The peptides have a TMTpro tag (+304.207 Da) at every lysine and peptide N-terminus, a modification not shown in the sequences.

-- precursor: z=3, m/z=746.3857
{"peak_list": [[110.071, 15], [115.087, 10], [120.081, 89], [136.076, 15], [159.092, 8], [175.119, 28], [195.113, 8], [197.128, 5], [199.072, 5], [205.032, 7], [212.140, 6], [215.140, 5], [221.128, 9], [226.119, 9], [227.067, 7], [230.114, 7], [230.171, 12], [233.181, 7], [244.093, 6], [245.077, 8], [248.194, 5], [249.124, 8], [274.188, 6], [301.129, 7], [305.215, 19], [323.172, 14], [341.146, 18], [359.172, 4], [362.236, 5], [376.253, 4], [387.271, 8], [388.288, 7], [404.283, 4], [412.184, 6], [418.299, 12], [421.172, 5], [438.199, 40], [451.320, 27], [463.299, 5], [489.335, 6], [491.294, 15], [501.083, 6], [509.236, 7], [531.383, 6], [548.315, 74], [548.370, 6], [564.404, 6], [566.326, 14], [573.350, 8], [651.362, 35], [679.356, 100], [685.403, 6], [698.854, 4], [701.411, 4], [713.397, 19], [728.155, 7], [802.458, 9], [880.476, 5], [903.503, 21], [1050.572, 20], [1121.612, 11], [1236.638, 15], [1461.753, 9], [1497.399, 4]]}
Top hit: WGMPPQDAFTTQWLVR
Probability: 99%
PTMs: only the fixed ones
Chemical formula: C98[13C]7H154N24[15N]2O26S
Monoisotopic mass: 2236.1424 Da
Matched intensity: 70%
Bonds covered: 14 of 15
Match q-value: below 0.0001
Protein: Chromodomain-helicase-DNA-binding protein 3 (CHD3, Q12873)
Measured neutral mass: 2236.135 Da
Order taken from the database: P5-Q6
Fragment assignments: {"y1": 175.119, "y2": 274.188, "y3": 387.271, "y4": 573.350, "y5": 701.411, "y6": 802.458, "y7": 903.503, "y8": 1050.572, "y9": 1121.612, "y10": 1236.638, "y12": 1461.753, "b1": 491.294, "b2": 548.315, "b3": 679.356, "a1": 463.299, "a3": 651.362, "PP internal": 195.113, "FT-CO internal": 221.128, "PQ internal": 226.119, "TQ internal": 230.114, "QD internal": 244.093, "FT internal": 249.124, "PPQ internal": 323.172, "PQD internal": 341.146, "PQDA internal": 412.184, "PPQD internal": 438.199, "PPQDA internal": 509.236, "Imm-F": 120.081, "Imm-W": 159.092, "tag ion": 305.215}

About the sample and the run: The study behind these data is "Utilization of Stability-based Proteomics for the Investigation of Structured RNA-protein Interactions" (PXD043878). The sample was prepared from Homo sapiens. The sample: strain: LNCaP; material: nuclear lysate. For digestion, trypsin was used. Spectra were acquired by HCD fragmentation; the instrument was Orbitrap Exploris 480.